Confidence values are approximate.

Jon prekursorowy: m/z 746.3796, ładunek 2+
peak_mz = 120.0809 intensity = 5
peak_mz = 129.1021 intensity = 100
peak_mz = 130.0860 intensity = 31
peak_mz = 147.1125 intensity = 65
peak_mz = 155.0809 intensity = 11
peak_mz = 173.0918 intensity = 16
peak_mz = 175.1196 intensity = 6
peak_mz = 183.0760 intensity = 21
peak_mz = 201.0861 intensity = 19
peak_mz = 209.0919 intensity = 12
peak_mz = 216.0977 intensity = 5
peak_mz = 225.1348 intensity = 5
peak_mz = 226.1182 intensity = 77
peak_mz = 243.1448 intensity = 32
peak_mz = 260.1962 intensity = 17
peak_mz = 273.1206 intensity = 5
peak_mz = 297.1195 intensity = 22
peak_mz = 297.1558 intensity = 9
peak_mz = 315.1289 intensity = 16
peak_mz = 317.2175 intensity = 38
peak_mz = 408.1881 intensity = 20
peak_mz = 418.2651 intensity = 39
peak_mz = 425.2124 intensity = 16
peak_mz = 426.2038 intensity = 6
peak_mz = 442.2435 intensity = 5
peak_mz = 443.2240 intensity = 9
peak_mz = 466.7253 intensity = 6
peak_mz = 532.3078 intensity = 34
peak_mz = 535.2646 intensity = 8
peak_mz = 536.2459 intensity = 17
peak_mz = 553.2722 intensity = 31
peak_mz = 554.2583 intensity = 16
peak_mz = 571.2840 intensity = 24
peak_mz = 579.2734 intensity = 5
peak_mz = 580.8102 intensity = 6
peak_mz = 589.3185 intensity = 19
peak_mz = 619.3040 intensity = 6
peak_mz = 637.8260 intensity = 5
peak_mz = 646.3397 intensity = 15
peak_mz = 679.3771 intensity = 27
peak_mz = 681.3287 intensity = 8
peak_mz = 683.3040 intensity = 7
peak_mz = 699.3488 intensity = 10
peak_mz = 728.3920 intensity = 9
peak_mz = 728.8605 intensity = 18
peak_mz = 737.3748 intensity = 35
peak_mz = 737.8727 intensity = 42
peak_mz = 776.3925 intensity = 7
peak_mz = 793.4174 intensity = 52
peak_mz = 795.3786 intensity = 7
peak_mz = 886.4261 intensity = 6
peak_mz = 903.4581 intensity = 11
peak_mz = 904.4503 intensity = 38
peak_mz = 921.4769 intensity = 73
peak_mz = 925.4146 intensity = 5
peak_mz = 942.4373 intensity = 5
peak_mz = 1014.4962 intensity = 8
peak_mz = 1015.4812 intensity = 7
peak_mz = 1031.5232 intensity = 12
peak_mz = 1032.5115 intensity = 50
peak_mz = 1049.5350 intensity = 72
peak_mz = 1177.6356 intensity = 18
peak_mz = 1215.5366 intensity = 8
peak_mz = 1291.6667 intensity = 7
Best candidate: EANKQQNFNTGIK (confidence 99%)
Modified residues: none
Elemental formula: C63H102N20O22
Calculated monoisotopic mass: 1490.7478 Da
Precursor mass error: -2.1 ppm
Share of listed intensity explained: 81%
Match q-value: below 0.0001
From protein: Spectrin alpha chain, non-erythrocytic 1 (Sptan1, P16546)
Protein's organism: Mus musculus
Peaks accounted for: 129.10 y1-H2O, 921.48 y8, 1049.54 y9, 147.11 y1, 793.42 y7, 1032.51 y9-NH3, 737.87 precursor-NH3 2+, 418.27 y4, 904.45 y8-NH3, 317.22 y3, 737.37 precursor-H2O 2+, 532.31 y5, 243.14 int. NK, 130.09 y1-NH3, 553.27 b5-H2O, 679.38 y6, 571.28 b5, 297.12 b3-H2O, 183.08 b2-H2O, 589.32 y10 2+, 201.09 b2, 1177.64 y10, 260.20 y2, 425.21 b4-H2O, 554.26 b5-NH3, 315.13 b3, 173.09 a2, 646.34 y11 2+, 1031.52 y9-H2O, 903.46 y8-H2O, 443.22 b4, 1215.54 b11-NH3, 681.33 b6-H2O, 1291.67 y11, 776.39 y7-NH3, 795.38 b7-H2O, 580.81 y10-NH3 2+, 942.44 b8-H2O, 637.83 y11-NH3 2+, 216.10 int. NT, 273.12 int. NTG, 120.08 imm F, 579.27 b10-H2O 2+

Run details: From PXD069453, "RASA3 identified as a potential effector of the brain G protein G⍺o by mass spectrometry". The sample derives from Mus musculus. Sample conditions: material: whole brain lysate immunoprecipitate; treatment: control IgG IP; extract: gel plug in-gel tryptic digest. Protease used: trypsin. The mass spectrometer used for acquisition was Q Exactive Plus.